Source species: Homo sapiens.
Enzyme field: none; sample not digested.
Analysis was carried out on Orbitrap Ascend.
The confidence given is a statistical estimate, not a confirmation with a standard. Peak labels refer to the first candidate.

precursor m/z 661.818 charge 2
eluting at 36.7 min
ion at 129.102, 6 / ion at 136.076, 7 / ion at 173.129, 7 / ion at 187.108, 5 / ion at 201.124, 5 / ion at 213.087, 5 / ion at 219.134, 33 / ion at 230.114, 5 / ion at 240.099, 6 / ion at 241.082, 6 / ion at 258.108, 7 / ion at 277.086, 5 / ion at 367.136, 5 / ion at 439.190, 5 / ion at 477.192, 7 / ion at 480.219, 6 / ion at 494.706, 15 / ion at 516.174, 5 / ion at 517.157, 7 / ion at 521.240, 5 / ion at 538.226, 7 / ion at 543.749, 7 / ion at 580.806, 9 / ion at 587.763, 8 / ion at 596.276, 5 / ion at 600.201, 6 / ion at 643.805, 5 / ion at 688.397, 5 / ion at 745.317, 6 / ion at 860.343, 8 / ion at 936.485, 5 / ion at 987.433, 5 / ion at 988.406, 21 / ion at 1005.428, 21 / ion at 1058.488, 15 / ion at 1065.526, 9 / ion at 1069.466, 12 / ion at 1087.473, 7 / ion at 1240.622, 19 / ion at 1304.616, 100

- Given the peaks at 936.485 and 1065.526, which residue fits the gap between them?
  The distance between the peaks is 129.041, which fits the residue mass of glutamate (E), 129.043.

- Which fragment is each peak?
    219.134 y2 +SL
  688.397 y6
  936.485 y8 +M(ox)T
  1065.526 y9 +E
  258.108 b2 +QE
  439.190 b7 2+
  1005.428 b8 +Q
  596.276 b10 2+ +VS
  201.124 y2-H2O
  240.099 b2-H2O
  241.082 b2-NH3
  516.174 b4-H2O
  517.157 b4-NH3
  745.317 b6-H2O
  860.343 b7-NH3
  988.406 b8-NH3
  494.706 b8-NH3 2+
  1087.473 b9-NH3
  543.749 b9-H2O 2+
  587.763 b10-NH3 2+
  230.114 a2
  187.108 internal-VS
  277.086 internal-EM(ox)

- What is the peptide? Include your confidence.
  QEEM(ox)TKNQVSL
ID confidence: very strong, 99%

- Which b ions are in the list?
  b2, b7, b8 and b10.

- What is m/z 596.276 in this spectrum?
  It is b10 2+ at m/z 596.276: the first 10 residues (QEEMTKNQVS), charge 2+.